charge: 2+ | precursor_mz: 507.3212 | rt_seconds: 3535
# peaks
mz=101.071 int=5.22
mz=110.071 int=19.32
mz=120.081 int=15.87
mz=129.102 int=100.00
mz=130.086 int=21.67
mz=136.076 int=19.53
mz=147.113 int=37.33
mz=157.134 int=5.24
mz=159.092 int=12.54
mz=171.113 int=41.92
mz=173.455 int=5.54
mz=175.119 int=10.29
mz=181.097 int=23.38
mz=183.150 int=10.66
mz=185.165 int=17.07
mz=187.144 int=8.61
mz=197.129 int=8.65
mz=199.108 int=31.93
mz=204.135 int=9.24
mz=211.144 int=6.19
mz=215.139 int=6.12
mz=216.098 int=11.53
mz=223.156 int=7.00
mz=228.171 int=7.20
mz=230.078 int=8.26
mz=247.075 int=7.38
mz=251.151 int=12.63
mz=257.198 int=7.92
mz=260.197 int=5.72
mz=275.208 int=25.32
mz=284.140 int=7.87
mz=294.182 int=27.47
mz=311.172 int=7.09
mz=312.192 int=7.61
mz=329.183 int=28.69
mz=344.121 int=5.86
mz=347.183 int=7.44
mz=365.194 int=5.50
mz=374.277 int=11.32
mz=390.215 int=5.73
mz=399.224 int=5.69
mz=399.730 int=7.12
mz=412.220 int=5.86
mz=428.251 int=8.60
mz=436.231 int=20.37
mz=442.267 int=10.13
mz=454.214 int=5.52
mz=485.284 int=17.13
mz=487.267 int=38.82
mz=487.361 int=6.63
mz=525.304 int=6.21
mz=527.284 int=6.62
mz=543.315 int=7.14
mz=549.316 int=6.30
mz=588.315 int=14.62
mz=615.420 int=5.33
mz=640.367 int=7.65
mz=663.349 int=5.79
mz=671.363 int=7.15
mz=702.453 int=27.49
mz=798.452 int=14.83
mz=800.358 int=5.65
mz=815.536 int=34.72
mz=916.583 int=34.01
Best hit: PTLSQLVKK
Confidence in the match: 99%
Runners-up: none in contention
Molecular formula: C46H84N12O13
Calculated mass: 1012.6281 Da
Share of listed intensity explained: 56%
Backbone bonds with an ion: 8 of 8
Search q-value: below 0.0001
Protein match: Small ribosomal subunit protein uS12 (rpsL, Q8RIL9)
Position in protein: 2-10
Taxon: Fusobacterium nucleatum
Observed mass: 1012.628 Da
What each peak is:
  101.071 immonium Q
  129.102 y(1)-18
  130.086 y(1)-17
  147.113 y(1)
  171.113 a(2)
  181.097 b(2)-18
  199.108 b(2)
  257.198 y(2)-18
  275.208 y(2)
  294.182 b(3)-18
  311.172 int LSQ-18
  312.192 b(3)
  329.183 int LSQ
  374.277 y(3)
  399.224 b(4)
  428.251 int SQLV
  442.267 int LSQL
  487.361 y(4)
  527.284 b(5)
  615.420 y(5)
  640.367 b(6)
  702.453 y(6)
  815.536 y(7)
  916.583 y(8)

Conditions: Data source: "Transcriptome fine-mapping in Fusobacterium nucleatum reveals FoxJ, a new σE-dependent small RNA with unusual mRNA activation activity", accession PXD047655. Source organism: Fusobacterium nucleatum subsp. nucleatum ATCC 23726. The sample: strain: ATCC 23726; material: cells; genome: NZ_CP028109.1. Digestion of the proteins employed trypsin. Which instrument and fragmentation? Orbitrap Fusion and HCD.